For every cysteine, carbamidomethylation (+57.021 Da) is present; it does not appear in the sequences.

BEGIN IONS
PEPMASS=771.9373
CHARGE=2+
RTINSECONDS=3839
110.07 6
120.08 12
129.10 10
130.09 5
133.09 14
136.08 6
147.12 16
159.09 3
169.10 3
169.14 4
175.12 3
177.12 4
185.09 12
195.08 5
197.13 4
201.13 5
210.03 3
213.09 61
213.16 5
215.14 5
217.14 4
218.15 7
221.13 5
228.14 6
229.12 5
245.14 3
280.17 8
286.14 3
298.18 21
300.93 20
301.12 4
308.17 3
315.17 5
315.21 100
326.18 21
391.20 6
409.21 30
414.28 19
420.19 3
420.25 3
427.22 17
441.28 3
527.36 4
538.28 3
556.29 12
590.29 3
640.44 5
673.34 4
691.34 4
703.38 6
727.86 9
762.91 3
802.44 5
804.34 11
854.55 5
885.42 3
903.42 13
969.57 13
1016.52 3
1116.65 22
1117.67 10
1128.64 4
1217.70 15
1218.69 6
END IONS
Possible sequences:
  [Delta:H(2)C(2)]-EGLTFDDVLLVPAK (0.85)
PTMs: an acetaldehyde adduct on the N-terminus
Precursor mass error: +16.8 ppm
Explained intensity: 73%
Source protein: Inosine-5'-monophosphate dehydrogenase (guaB, A0A1D2KFH5)
Protein's organism: Brochothrix thermosphacta
Precursor neutral mass: 1541.860 Da
Residues whose order the peaks leave open: E1-G2
Assignments:
y1+	147.12
y2+	218.15
y3+	315.21
y4+	414.28
y5+	527.36
y6+	640.44
y8+	854.55
y9+	969.57
y10+	1116.65
y11+	1217.70
b2+	213.09
b3+	326.18
b4+	427.22
b7+	804.34
b8+	903.42
b9+	1016.52
y1-H2O+	129.10
y1-NH3+	130.09
y2-NH3+	201.13
b2-H2O+	195.08
b3-H2O+	308.17
b4-H2O+	409.21
b5-H2O+	556.29
b8-H2O+	885.42
a2+	185.09
a3+	298.18
int. PA	169.10
int. VP-CO	169.14
int. VP	197.13
int. VL	213.16
int. LT	215.14
int. DVLL	441.28
imm. F	120.08

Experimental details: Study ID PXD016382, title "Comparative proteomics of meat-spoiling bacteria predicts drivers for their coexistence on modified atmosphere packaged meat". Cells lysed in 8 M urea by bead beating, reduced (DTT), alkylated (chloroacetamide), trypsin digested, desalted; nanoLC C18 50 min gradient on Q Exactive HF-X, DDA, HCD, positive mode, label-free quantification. Protease used: trypsin. MS/MS on Q Exactive HF-X, fragmentation by HCD.